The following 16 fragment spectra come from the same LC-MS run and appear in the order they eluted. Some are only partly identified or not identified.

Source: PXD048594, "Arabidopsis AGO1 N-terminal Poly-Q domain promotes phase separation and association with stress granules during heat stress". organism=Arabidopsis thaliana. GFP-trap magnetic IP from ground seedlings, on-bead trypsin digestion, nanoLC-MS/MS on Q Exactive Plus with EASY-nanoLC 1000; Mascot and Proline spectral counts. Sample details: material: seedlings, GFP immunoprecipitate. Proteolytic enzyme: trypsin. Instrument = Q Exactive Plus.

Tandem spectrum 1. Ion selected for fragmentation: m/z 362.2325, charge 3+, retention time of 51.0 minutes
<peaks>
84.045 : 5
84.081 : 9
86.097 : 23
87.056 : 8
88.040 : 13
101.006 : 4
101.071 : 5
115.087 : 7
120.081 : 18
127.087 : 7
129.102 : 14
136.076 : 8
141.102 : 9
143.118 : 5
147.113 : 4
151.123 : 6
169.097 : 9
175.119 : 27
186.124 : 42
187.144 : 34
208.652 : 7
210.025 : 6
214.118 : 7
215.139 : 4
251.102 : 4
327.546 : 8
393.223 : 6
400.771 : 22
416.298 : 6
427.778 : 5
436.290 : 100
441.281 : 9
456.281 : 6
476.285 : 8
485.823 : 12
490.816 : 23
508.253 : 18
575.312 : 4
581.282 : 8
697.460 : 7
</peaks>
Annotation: 84.081 = Imm-K-NH3, 86.097 = Imm-L/I, 87.056 = a1, 88.040 = Imm-D, 175.119 = y1, 186.124 = a2, 208.652 = y3++, 214.118 = b2, 400.771 = y6++, 416.298 = y3, 427.778 = y7-NH3++, 436.290 = y7++, 456.281 = internal AVK(me3)D, 485.823 = y8++
Hits:
#1 NVAVK(me3)DLKR (85%)
#2 another sequence or form (15%)
Elemental formula: C48H89N15O13 | Calculated mass: 1083.6764 Da

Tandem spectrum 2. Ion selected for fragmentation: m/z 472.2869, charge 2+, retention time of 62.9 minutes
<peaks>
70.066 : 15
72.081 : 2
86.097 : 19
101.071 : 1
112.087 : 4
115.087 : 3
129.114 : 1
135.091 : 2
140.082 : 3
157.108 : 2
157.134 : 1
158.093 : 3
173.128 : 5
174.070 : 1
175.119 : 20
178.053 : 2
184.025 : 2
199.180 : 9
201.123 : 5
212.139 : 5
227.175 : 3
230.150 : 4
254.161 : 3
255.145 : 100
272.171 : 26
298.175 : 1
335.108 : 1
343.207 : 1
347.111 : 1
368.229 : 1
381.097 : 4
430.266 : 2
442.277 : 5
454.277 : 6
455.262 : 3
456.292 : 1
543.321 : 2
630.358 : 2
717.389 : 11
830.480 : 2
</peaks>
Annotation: 70.066 = Imm-P, 86.097 = Imm-L/I, 112.087 = Imm-R-NH3, 129.114 = Imm-R, 157.108 = y1-H2O, 158.093 = y1-NH3, 173.128 = internal LS-CO, 175.119 = y1, 199.180 = a2, 201.123 = internal LS, 227.175 = b2, 254.161 = y2-H2O, 255.145 = y2-NH3, 272.171 = y2, 343.207 = y3, 456.292 = y4, 543.321 = y5, 630.358 = y6, 717.389 = y7, 830.480 = y8
Hits:
#1 LLSSSIAPR (90%)
Elemental formula: C41H74N12O13 | Calculated mass: 942.5498 Da

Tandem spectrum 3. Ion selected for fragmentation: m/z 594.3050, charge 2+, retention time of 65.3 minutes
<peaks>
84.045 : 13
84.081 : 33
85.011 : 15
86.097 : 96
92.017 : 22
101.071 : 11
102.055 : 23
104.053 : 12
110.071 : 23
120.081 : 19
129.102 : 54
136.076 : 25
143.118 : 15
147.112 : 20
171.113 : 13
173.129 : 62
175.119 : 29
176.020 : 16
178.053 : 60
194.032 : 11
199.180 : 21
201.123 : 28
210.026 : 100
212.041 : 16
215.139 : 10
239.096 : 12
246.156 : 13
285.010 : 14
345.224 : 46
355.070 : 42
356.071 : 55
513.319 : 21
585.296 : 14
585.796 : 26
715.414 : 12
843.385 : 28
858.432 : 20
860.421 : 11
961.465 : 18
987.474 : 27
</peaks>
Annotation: nothing assigned
Hits: unidentified

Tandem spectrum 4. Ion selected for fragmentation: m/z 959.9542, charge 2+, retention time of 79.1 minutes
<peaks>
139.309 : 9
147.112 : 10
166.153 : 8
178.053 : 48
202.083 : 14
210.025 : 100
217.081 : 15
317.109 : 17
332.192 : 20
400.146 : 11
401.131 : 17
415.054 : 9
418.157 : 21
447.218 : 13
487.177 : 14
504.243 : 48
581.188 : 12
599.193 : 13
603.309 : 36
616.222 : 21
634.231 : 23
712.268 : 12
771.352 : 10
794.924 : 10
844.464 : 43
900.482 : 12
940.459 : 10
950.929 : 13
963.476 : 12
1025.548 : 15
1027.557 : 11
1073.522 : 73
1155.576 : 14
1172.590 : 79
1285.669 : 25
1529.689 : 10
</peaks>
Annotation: 147.112 = y1, 202.083 = b2, 217.081 = internal DT, 317.109 = b3, 332.192 = y3, 400.146 = b4-H2O, 401.131 = b4-NH3, 418.157 = b4, 447.218 = y4, 487.177 = b5-H2O, 504.243 = y5, 603.309 = y6, 616.222 = b6-H2O, 634.231 = b6, 844.464 = y9, 1073.522 = y11, 1155.576 = y12-NH3, 1172.590 = y12, 1285.669 = y13
Hits:
#1 SNDTSEIVNN(deam)GAIVGDGQK (95%)
Elemental formula: C77H127N23O34 | Calculated mass: 1917.8916 Da

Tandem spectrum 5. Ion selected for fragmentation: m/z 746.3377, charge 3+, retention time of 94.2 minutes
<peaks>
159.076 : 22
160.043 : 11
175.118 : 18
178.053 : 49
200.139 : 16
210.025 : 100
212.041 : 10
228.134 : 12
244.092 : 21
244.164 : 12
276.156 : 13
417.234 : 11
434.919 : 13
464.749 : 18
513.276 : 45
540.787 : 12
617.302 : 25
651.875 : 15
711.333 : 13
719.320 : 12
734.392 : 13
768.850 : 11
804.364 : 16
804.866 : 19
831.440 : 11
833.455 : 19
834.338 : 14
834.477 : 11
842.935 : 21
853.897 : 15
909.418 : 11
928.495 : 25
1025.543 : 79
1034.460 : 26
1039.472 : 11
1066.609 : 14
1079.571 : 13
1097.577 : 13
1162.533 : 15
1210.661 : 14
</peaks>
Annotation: 159.076 = b2, 276.156 = y2, 711.333 = y12++, 719.320 = y6, 768.850 = y13++, 804.364 = y14++, 804.866 = y14++ isotope, 834.338 = y7, 853.897 = y15++, 909.418 = y16-NH3++, 1034.460 = y9, 1039.472 = y18++, 1162.533 = y10
Hits:
#1 SADQQVADMKQSLDNAEEEK picked at isotope +1 (98%)
Elemental formula: C89H146N26O39S | Calculated mass: 2234.9961 Da

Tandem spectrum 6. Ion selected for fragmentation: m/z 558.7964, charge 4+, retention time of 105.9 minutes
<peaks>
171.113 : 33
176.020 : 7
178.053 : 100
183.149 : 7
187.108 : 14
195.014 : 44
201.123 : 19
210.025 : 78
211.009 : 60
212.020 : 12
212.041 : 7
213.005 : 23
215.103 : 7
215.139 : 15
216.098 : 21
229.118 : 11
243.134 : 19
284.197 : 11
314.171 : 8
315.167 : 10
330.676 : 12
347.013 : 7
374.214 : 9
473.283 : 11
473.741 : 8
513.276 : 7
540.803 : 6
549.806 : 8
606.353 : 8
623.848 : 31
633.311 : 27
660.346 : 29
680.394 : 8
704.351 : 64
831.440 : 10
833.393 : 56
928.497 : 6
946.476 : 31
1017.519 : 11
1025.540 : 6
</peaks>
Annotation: 215.139 = b2, 473.283 = y4, 633.311 = y5, 704.351 = y6
Hits:
#1 ITASVRQTRGLDASAAC(cam)GQLR picked at isotope +1 (55%)
#2 another sequence or form (45%)

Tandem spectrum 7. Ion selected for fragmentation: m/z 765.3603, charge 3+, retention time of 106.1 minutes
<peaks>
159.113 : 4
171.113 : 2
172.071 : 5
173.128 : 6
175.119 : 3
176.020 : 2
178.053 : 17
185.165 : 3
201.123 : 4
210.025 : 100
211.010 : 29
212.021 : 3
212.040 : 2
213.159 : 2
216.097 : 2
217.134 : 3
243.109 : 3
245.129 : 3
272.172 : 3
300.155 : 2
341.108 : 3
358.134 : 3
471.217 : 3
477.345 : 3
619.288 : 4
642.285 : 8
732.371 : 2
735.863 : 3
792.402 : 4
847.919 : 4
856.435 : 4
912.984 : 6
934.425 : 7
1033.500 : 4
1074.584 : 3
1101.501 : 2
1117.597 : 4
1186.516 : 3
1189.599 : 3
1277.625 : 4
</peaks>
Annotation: 171.113 = b2, 300.155 = b3, 619.288 = y5, 732.371 = y6, 934.425 = y8, 1033.500 = y9, 1277.625 = y11
Hits:
#1 VAEVDESGTQPFVDSLSQC(cam)PK picked at isotope +1 (90%)
Elemental formula: C97H153N25O37S | Calculated mass: 2292.0580 Da

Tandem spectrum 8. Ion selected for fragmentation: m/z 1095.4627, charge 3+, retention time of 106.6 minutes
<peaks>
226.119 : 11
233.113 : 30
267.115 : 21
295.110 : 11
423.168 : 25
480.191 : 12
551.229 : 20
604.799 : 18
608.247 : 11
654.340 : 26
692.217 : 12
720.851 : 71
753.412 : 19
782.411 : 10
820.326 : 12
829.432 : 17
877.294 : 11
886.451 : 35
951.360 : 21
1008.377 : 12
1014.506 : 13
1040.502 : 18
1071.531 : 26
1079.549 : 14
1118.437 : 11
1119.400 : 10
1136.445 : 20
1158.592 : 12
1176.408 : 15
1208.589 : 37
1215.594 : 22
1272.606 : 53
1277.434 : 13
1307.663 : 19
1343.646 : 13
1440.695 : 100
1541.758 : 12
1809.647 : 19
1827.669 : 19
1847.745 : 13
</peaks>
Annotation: 226.119 = internal AGP, 233.113 = y2, 267.115 = a2, 295.110 = b2, 423.168 = b3, 480.191 = b4, 551.229 = b5, 608.247 = b6, 720.851 = y16++, 820.326 = b8, 829.432 = y7, 886.451 = y8, 951.360 = b9, 1008.377 = b10, 1014.506 = y10, 1071.531 = y11, 1118.437 = b12-H2O, 1136.445 = b12, 1215.594 = y13, 1272.606 = y14, 1343.646 = y15, 1440.695 = y16, 1541.758 = y17
Hits:
#1 MYQGAGPDMGGAGGM(ox)DDDTPAGGSGGAGPKIEEVD picked at isotope +1 (90%)
Elemental formula: C132H203N37O55S3 | Calculated mass: 3282.3387 Da

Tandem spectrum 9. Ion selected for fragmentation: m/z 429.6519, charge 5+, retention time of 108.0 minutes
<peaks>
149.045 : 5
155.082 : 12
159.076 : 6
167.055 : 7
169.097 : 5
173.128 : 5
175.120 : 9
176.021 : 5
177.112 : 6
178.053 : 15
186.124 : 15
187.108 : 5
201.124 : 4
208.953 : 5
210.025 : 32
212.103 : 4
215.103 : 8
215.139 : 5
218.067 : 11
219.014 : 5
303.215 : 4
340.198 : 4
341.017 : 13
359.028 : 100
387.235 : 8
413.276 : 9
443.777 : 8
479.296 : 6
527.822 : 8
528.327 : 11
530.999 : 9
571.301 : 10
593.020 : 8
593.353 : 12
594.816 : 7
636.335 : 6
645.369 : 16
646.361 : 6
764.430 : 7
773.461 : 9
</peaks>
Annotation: 155.082 = b2, 175.120 = y1, 303.215 = y2, 387.235 = y6++, 443.777 = y7++, 479.296 = y8++, 527.822 = y9++, 530.999 = y14+++, 593.020 = y16+++, 593.353 = y16+++ isotope, 645.369 = y5, 773.461 = y6
Hits:
#1 GPNVN(deam)AAVRPLPALKENVKR (45%)
#2 GPN(deam)VNAAVRPLPALKENVKR (45%)
The doubt is over which residue is modified.

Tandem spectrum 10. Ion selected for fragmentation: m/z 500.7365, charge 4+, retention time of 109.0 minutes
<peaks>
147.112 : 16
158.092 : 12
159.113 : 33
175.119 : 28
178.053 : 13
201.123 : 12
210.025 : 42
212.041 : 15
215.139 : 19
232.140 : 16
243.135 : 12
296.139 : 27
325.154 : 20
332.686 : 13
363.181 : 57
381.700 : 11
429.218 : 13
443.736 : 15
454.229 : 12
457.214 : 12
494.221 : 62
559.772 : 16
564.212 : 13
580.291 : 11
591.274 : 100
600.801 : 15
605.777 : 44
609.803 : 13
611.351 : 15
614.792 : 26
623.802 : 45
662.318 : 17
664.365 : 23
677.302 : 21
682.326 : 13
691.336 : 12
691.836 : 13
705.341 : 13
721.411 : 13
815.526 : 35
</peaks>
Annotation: 158.092 = y1-NH3, 175.119 = y1, 232.140 = y2, 296.139 = y5++, 363.181 = y3, 457.214 = internal GRDQ, 494.221 = y4, 559.772 = b10++, 564.212 = b5, 591.274 = y5, 605.777 = y10++, 614.792 = b11-H2O++, 623.802 = b11++, 662.318 = y11++, 677.302 = b6, 705.341 = b12++
Hits:
#1 GTH(ox)HDIIGRDQYPMMGR (55%)
#2 GTHH(ox)DIIGRDQYPMMGR (15%)
#3 another sequence or form (30%)
The doubt is over which residue is modified.

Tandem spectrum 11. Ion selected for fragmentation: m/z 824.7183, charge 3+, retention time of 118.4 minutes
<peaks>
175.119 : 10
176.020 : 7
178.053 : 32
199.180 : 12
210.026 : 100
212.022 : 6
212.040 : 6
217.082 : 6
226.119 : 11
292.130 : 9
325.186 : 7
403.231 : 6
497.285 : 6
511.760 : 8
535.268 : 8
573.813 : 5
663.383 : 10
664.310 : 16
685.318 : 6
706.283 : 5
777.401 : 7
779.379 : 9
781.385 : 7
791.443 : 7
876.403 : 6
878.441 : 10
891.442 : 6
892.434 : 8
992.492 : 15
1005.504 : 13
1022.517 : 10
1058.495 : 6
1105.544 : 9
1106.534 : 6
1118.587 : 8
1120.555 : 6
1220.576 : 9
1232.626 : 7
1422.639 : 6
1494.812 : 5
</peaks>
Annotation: 175.119 = y1, 292.130 = b3, 535.268 = y4, 664.310 = y5, 706.283 = b7-H2O, 777.401 = y6, 891.442 = y7, 992.492 = y8
Hits:
#1 SGFAMTEPQVASSDATNIEC(cam)SIR picked at isotope +1 (90%)
Elemental formula: C101H163N29O39S2 | Calculated mass: 2470.1104 Da

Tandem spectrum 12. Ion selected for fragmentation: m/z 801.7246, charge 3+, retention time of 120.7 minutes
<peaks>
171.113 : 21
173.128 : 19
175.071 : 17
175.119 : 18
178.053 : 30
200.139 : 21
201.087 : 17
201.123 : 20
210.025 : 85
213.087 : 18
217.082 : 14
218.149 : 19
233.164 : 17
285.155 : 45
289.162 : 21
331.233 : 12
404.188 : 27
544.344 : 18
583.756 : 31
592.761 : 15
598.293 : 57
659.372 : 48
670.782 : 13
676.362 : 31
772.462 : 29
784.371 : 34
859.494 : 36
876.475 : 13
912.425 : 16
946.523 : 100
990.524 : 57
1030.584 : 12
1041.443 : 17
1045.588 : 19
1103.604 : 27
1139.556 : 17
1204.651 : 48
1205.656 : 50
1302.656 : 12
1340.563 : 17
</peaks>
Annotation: 175.071 = b2, 200.139 = y2-H2O, 201.123 = y2-NH3, 218.149 = y2, 331.233 = y3, 544.344 = y5, 659.372 = y6, 670.782 = b12-H2O++, 772.462 = y7, 859.494 = y8, 946.523 = y9, 1041.443 = b9, 1045.588 = y10, 1340.563 = b12-H2O
Hits:
#1 SSPDAEKYYSETVSSLN(deam)NVLAK (85%)
#2 another sequence or form (15%)
Elemental formula: C104H163N25O40 | Calculated mass: 2402.1489 Da

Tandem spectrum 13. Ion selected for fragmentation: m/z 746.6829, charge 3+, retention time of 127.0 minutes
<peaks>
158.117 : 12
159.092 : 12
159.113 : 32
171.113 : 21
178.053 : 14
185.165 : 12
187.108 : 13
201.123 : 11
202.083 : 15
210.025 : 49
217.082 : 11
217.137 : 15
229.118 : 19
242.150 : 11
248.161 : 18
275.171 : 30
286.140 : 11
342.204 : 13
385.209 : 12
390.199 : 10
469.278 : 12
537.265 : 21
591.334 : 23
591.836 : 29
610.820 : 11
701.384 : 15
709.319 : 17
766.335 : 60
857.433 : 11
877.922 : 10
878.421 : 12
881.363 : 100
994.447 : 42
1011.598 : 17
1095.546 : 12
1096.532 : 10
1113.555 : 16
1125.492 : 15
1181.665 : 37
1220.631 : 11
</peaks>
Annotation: 171.113 = b2, 201.123 = y2-NH3, 202.083 = internal NS, 229.118 = internal LN(deam), 242.150 = b3, 275.171 = y3, 286.140 = internal GLN(deam), 390.199 = y4, 469.278 = b6, 537.265 = y5, 709.319 = y7, 766.335 = y8, 881.363 = y9, 994.447 = y10, 1095.546 = b13-H2O, 1096.532 = b13-NH3, 1113.555 = b13, 1125.492 = y11
Hits:
#1 GLAGGLN(deam)GLNSSAMIDGGDFDGAK (70%)
#2 GLAGGLNGLN(deam)SSAMIDGGDFDGAK (15%)
#3 another sequence or form (15%)
The doubt is over which residue is modified.

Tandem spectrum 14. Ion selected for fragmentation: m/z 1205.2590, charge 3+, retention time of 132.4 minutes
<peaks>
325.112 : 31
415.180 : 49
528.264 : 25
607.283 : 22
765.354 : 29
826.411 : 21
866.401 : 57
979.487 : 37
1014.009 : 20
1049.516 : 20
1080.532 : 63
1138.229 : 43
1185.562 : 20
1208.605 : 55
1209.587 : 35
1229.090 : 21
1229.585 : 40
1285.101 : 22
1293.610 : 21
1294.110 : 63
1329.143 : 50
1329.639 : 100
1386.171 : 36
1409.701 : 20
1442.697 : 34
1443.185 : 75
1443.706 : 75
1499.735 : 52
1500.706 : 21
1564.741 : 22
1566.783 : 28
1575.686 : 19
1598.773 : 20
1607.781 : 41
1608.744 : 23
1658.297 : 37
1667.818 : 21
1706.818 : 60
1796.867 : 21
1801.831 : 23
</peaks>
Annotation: 415.180 = internal PTSE, 528.264 = internal PTSEL, 607.283 = y5, 765.354 = y7, 866.401 = y8, 979.487 = y9, 1080.532 = y10, 1185.562 = y23++, 1208.605 = y11, 1229.090 = y24++, 1229.585 = y24++ isotope, 1285.101 = y25-NH3++, 1293.610 = y25++, 1294.110 = y25++ isotope, 1329.143 = y26++, 1329.639 = y26++ isotope, 1443.185 = y28++, 1499.735 = y29++, 1566.783 = y15, 1598.773 = y31-H2O++, 1607.781 = y31++, 1658.297 = y32++, 1667.818 = y16, 1706.818 = y33++, 1796.867 = y17
Hits:
#1 SLPTSELN(deam)LAESSDAATKETGTSLQTLTSAATMER picked at isotope +1 (75%)
#2 SLPTSELNLAESSDAATKETGTSLQTLTSAATMER picked at isotope +2 (15%)
The 1 Da shift has two readings: isotope or deamidation.

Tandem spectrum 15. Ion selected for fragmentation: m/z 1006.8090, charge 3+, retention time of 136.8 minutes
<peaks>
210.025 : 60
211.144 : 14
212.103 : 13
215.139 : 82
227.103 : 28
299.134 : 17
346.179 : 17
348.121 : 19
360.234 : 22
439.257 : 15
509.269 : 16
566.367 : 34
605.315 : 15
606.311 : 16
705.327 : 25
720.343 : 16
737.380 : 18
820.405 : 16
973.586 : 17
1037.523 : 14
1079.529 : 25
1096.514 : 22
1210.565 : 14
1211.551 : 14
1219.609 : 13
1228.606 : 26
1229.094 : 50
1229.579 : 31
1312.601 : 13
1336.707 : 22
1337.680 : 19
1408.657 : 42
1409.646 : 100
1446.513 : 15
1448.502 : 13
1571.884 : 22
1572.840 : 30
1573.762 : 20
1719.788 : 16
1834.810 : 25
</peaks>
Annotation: 215.139 = b2, 346.179 = b3, 360.234 = y3, 439.257 = internal PIID, 606.311 = y5, 705.327 = y12++, 820.405 = y7, 1079.529 = y18++, 1096.514 = y9, 1211.551 = y10, 1228.606 = y21++, 1312.601 = y11, 1409.646 = y12, 1719.788 = y14, 1834.810 = y15
Hits:
#1 TLMTDPNSPIIDFYPTDFEVDMN(deam)GKR picked at isotope +1 (90%)
Elemental formula: C133H201N31O45S2 | Calculated mass: 3016.3834 Da

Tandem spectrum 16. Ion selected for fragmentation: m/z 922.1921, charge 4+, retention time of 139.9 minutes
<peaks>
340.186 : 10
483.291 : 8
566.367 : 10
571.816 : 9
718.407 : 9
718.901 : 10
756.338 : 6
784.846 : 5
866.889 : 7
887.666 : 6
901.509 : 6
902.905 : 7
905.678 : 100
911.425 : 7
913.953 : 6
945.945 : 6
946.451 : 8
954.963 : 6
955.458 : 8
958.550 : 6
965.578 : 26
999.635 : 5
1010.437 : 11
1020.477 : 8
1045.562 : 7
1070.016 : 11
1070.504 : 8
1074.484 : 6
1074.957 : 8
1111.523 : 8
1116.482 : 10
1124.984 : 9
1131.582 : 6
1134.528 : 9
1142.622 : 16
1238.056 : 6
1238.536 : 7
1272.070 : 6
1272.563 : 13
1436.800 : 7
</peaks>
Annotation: 571.816 = y11++, 901.509 = y8, 902.905 = b16-NH3++, 911.425 = b16++, 945.945 = b17-H2O++, 946.451 = b17-NH3++, 954.963 = b17++, 955.458 = b17++ isotope, 958.550 = y9, 1020.477 = b18++, 1045.562 = y10, 1070.016 = b19++, 1134.528 = b20++, 1142.622 = y11, 1272.070 = b22++, 1272.563 = b22++ isotope
Hits:
#1 KVDHSYTGTKDSPIYESMVEC(cam)DPSGPLMVNVTK picked at isotope +1 (90%)
Elemental formula: C158H250N40O55S3 | Calculated mass: 3683.7157 Da